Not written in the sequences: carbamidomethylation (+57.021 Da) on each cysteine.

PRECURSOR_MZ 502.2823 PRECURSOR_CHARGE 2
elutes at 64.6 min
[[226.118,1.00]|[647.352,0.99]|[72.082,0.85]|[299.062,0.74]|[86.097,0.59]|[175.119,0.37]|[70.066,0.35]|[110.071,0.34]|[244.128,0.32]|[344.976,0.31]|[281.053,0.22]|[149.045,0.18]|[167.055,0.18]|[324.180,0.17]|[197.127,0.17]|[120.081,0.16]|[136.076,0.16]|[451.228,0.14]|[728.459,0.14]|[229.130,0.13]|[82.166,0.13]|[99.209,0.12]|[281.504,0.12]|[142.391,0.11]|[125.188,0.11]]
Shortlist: {"GSVIPVFER": 0.95}
Chemical formula: C46H74N12O13
Cleavages seen: 4 of 8
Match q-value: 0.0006
Protein's organism: Streptococcus pneumoniae
Measured neutral mass: 1002.550 Da
Identified fragments: immonium P 70.066 | immonium V 72.082 | immonium L/I 86.097 | immonium F 120.081 | y1 175.119 | int PV 197.127 | b3-H2O 226.118 | b3 244.128 | y5²⁺ 324.180 | y3 451.228 | y5 647.352

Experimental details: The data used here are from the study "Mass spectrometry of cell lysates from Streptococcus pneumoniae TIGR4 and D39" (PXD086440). The study covers Streptococcus pneumoniae TIGR4 and Streptococcus pneumoniae D39. Proteins were digested with trypsin. Which instrument? Q Exactive HF.